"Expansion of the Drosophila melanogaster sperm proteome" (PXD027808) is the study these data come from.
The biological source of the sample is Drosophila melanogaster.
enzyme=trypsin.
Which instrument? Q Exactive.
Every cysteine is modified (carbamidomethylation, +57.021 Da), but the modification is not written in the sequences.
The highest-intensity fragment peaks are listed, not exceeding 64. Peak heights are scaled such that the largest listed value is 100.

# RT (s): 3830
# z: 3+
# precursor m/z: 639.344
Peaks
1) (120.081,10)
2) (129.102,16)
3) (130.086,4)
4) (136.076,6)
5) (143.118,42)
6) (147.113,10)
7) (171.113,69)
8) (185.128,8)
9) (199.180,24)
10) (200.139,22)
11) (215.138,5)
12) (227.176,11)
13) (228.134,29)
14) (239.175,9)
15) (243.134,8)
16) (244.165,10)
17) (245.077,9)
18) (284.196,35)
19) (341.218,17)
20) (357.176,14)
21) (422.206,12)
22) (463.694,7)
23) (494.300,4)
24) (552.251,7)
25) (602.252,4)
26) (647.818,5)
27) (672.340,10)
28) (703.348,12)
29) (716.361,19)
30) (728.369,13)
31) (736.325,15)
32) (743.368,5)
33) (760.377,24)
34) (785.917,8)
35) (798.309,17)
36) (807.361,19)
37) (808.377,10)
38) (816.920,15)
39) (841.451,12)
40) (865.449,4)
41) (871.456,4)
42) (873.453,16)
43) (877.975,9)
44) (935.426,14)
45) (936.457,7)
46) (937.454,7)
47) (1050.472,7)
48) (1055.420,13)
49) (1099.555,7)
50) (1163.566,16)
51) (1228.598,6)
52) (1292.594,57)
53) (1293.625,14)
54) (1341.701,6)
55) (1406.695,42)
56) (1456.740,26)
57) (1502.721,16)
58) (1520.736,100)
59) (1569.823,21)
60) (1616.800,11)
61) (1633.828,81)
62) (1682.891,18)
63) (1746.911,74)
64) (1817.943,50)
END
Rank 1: VALLNIELDKANAEM(ox)QK, probability 99%
PTMs: oxidation on M15; Chemical formula: C82H142N22O28S; Bond coverage: 11 of 16; Protein's organism: Drosophila melanogaster; Measured neutral mass: 1915.010 Da; Order not shown by the fragments: V1-A2, D9-K10, N12-E14, M15-Q16
Assigned peaks:
129.102 → y1-H2O
130.086 → y1-NH3
143.118 → a2
147.113 → y1
171.113 → b2
284.196 → b3
341.218 → LLN internal
357.176 → NIE internal
422.206 → y3
494.300 → b5-NH3
703.348 → y12(2+)
728.369 → y13-CH4SO(2+)
736.325 → y6
743.368 → y7-CH4SO
760.377 → y13(2+)
807.361 → y7
816.920 → y14(2+)
841.451 → y15-CH4SO(2+)
871.456 → y8-CH4SO
873.453 → y15(2+)
1050.472 → y9
1163.566 → y10
1292.594 → y11
1341.701 → y12-CH4SO
1502.721 → y13-NH3